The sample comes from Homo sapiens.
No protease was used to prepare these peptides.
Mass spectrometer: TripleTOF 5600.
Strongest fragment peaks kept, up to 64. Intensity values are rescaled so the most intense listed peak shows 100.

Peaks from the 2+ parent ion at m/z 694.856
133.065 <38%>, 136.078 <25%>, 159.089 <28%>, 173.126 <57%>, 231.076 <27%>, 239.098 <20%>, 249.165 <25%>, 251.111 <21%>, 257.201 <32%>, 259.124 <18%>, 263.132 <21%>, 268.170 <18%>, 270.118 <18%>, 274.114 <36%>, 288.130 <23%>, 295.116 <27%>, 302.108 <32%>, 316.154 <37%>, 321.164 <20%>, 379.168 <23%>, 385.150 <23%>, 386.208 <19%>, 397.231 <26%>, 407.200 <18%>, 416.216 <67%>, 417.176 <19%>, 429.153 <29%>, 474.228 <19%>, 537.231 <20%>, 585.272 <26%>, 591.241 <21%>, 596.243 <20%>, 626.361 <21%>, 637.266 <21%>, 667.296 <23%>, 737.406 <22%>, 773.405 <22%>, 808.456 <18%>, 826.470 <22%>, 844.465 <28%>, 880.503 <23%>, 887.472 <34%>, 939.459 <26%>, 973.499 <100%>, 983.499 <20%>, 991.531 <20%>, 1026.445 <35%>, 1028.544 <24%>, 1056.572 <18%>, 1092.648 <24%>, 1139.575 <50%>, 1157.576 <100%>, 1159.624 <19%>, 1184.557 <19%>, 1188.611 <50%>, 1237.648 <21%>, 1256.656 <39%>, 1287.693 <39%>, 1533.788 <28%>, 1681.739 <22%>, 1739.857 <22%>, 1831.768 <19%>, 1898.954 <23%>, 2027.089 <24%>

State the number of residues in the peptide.
12 residues long.

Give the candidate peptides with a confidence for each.
SIDWTKIEPSVN
Estimated confidence: 99%

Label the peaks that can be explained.
133.07 y1; 159.09 imm(W); 173.13 a2; 316.15 b3; 416.22 y4; 585.27 b5-H2O; 826.47 b7-H2O; 844.47 b7; 887.47 y8; 973.50 b8; 1056.57 y9-NH3; 1139.58 b10-H2O; 1157.58 b10; 1188.61 y10; 1256.66 b11